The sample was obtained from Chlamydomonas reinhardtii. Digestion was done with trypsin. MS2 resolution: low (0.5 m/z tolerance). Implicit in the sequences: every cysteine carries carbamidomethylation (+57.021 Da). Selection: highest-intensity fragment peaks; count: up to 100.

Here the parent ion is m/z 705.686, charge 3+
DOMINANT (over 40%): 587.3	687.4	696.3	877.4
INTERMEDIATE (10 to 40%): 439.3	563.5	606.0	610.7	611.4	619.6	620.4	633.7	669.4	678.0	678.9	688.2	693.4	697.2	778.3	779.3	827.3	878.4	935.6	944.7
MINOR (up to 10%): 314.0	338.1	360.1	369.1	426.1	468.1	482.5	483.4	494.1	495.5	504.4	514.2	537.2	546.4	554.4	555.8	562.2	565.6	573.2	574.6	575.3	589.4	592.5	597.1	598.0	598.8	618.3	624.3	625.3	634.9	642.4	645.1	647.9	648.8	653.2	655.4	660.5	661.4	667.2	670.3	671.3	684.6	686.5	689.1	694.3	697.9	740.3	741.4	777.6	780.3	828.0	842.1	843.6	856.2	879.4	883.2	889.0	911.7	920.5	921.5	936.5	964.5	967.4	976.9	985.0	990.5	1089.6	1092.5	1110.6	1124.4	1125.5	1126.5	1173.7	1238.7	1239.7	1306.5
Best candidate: VKPLGDMPEGTIVCNVEEK - 99%
Modified residues: only the fixed ones
Molecular formula: C90H151N23O31S2
Monoisotopic mass: 2114.0388 Da
Bonds covered: 8 of 18
Protein: Uncharacterized protein (CHLRE_12g535851v5, A0A2K3D552)
Position in protein: 129-147
Stretches of unproven order: V1-K2, P3-M7, P8-E9, N15-K19
What each peak is:
439.3  y7++
546.4  y9++
563.5  b11++
618.3  y5
619.6  b12++
660.5  b13-H2O++
669.4  b13++
678.9  y12-H2O++
687.4  y12++
741.4  b7
778.3  y6
779.3  y6 iso1
877.4  y7
878.4  y7 iso1
935.6  y17-H2O++
944.7  y17++
967.4  b9
990.5  y8
1125.5  b11
1126.5  b11 iso1
1238.7  b12
1239.7  b12 iso1